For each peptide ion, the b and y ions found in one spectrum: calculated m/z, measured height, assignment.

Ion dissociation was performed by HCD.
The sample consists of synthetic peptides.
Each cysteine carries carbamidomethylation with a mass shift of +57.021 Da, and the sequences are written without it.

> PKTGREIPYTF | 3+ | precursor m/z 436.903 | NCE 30
```
	166.086: 999 "y1"
	226.155: 105 "b2"
	267.134: 224 "y2"
	327.203: 12 "b3"
	335.188: 36 "b6^2+"
	391.730: 319 "b7^2+"
	440.256: 541 "b8^2+"
	521.788: 339 "b9^2+"
	572.311: 178 "b10^2+"
	669.368: 42 "b6"
	782.452: 209 "b7"
	1042.568: 61 "b9"
```

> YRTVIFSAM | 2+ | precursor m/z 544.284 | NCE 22
```
	150.058: 999 "y1"
	221.095: 243 "y2"
	308.127: 100 "y3"
	320.172: 8 "b2"
	390.724: 16 "b6^2+"
	434.240: 79 "b7^2+"
	455.196: 106 "y4"
	469.758: 91 "b8^2+"
	520.288: 53 "b4"
	568.280: 16 "y5"
	633.372: 194 "b5"
	780.440: 245 "b6"
	867.472: 269 "b7"
	938.509: 437 "b8"
```

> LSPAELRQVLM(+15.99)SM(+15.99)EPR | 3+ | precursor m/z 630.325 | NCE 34
```
	175.119: 295 "y1"
	201.123: 469 "b2"
	272.172: 999 "y2"
	318.145: 153 "y5^2+"
	391.662: 39 "y6^2+"
	401.214: 67 "y3"
	448.204: 47 "y7^2+"
	548.250: 83 "y4"
	635.282: 298 "y5"
	639.818: 97 "y10^2+"
	696.360: 358 "y11^2+"
	760.882: 655 "y12^2+"
	782.317: 209 "y6"
	796.400: 887 "y13^2+"
	844.927: 746 "y14^2+"
	888.443: 196 "y15^2+"
	895.401: 96 "y7"
	994.568: 40 "b9"
```

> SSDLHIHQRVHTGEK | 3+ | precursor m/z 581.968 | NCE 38
```
	147.113: 802 "y1"
	167.092: 73 "y3^2+"
	175.071: 422 "b2"
	276.155: 136 "y2"
	290.098: 999 "b3"
	333.177: 386 "y3"
	434.225: 506 "y4"
	477.759: 132 "y8^2+"
	537.776: 397 "b9^2+"
	540.241: 625 "b5"
	546.289: 991 "y9^2+"
	571.283: 160 "y5"
	587.310: 48 "b10^2+"
	602.831: 906 "y10^2+"
	653.325: 222 "b6"
	655.839: 170 "b11^2+"
	670.352: 100 "y6"
	671.360: 845 "y11^2+"
	727.902: 337 "y12^2+"
	734.874: 157 "b13^2+"
	785.416: 374 "y13^2+"
	790.384: 155 "b7"
	799.395: 182 "b14^2+"
	828.932: 96 "y14^2+"
	954.512: 364 "y8"
	1074.544: 194 "b9"
	1091.570: 676 "y9"
	1173.612: 72 "b10"
	1204.655: 231 "y10"
```

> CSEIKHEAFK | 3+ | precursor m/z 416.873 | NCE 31
```
	147.113: 999 "y1"
	248.070: 176 "b2"
	294.181: 436 "y2"
	316.164: 613 "y5^2+"
	365.218: 419 "y3"
	377.113: 267 "b3"
	380.211: 416 "y6^2+"
	436.753: 576 "y7^2+"
	478.219: 215 "b8^2+"
	494.261: 398 "y4"
	544.790: 990 "y9^2+"
	631.320: 719 "y5"
	759.415: 208 "y6"
```

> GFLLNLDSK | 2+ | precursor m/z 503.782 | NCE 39
```
	147.113: 999 "y1"
	205.097: 644 "b2"
	234.145: 721 "y2"
	318.181: 196 "b3"
	349.172: 425 "y3"
	462.256: 215 "y4"
	576.299: 610 "y5"
	689.383: 741 "y6"
	802.467: 294 "y7"
```

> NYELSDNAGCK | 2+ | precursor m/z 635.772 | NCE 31
```
	147.113: 192 "y1"
	278.114: 905 "b2"
	307.143: 92 "y2"
	364.165: 273 "y3"
	407.156: 615 "b3"
	435.202: 144 "y4"
	520.240: 68 "b4"
	549.245: 182 "y5"
	607.272: 217 "b5"
	664.272: 245 "y6"
	751.304: 999 "y7"
	864.388: 940 "y8"
	993.431: 943 "y9"
	1156.494: 37 "y10"
```

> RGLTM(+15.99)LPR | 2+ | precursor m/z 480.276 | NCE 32
```
	175.119: 999 "y1"
	272.172: 538 "y2"
	327.214: 77 "b3"
	385.256: 117 "y3"
	428.262: 106 "b4"
	575.297: 599 "b5"
	633.339: 85 "y5"
	688.381: 951 "b6"
	746.423: 118 "y6"
	785.434: 112 "b7"
	803.444: 779 "y7"
```

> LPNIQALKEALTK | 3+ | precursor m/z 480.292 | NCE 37
```
	147.113: 798 "y1"
	211.144: 284 "b2"
	248.160: 999 "y2"
	325.187: 760 "b3"
	345.213: 129 "y6^2+"
	361.245: 296 "y3"
	432.282: 455 "y4"
	501.303: 139 "y9^2+"
	557.845: 321 "y10^2+"
	561.324: 690 "y5"
	614.867: 524 "y11^2+"
	637.367: 290 "b6"
	663.393: 505 "y12^2+"
	689.419: 667 "y6"
	802.503: 478 "y7"
	873.540: 806 "y8"
	1001.599: 657 "y9"
	1114.683: 233 "y10"
```

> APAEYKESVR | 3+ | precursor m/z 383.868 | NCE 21
```
	169.097: 96 "b2"
	175.119: 40 "y1"
	240.134: 10 "b3"
	309.682: 11 "y5^2+"
	361.219: 63 "y3"
	369.177: 29 "b4"
	391.214: 190 "y6^2+"
	455.735: 73 "y7^2+"
	490.262: 130 "y4"
	491.254: 917 "y8^2+"
	532.240: 11 "b5"
	539.780: 999 "y9^2+"
	618.357: 37 "y5"
	781.420: 47 "y6"
	910.463: 17 "y7"
```

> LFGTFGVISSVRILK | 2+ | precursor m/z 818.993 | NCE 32
```
	147.113: 303 "y1"
	260.197: 87 "y2"
	261.160: 334 "b2"
	318.181: 69 "b3"
	419.229: 78 "b4"
	609.882: 82 "y11^2+"
	688.917: 240 "y13^2+"
	715.482: 188 "y6"
	762.451: 244 "y14^2+"
	802.515: 667 "y7"
	915.599: 999 "y8"
	1014.667: 232 "y9"
	1071.688: 937 "y10"
	1218.757: 498 "y11"
	1376.826: 320 "y13"
	1377.789: 299 "b13"
```

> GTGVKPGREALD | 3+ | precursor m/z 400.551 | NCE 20
```
	134.045: 182 "y1"
	159.076: 137 "b2"
	216.098: 3 "b3"
	247.129: 13 "y2"
	315.166: 15 "b4"
	377.222: 9 "b8^2+"
	379.196: 15 "y7^2+"
	441.743: 3 "b9^2+"
	443.243: 77 "y8^2+"
	447.209: 8 "y4"
	477.262: 144 "b10^2+"
	492.777: 24 "y9^2+"
	521.288: 999 "y10^2+"
	533.804: 300 "b11^2+"
	571.812: 12 "y11^2+"
	660.331: 5 "y6"
	753.437: 13 "b8"
	757.384: 155 "y7"
	885.479: 8 "y8"
	953.516: 3 "b10"
```

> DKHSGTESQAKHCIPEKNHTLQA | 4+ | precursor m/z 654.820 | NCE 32
```
	218.114: 929 "y2"
	244.129: 817 "b2"
	314.166: 253 "y8^3+"
	378.170: 184 "b7^2+"
	381.188: 380 "b3"
	468.220: 248 "b4"
	489.553: 574 "b13^3+"
	519.272: 666 "y9^2+"
	521.233: 296 "b10^2+"
	527.248: 505 "b14^3+"
	549.619: 526 "y14^3+"
	569.304: 451 "y5"
	645.311: 601 "b17^3+"
	717.020: 334 "y19^3+"
	733.826: 633 "b13^2+"
	762.694: 450 "b20^3+"
	788.407: 385 "y13^2+"
	790.368: 999 "b14^2+"
	791.717: 648 "y21^3+"
	800.389: 899 "b21^3+"
	823.925: 794 "y14^2+"
	887.954: 751 "y15^2+"
	1037.537: 631 "y9"
```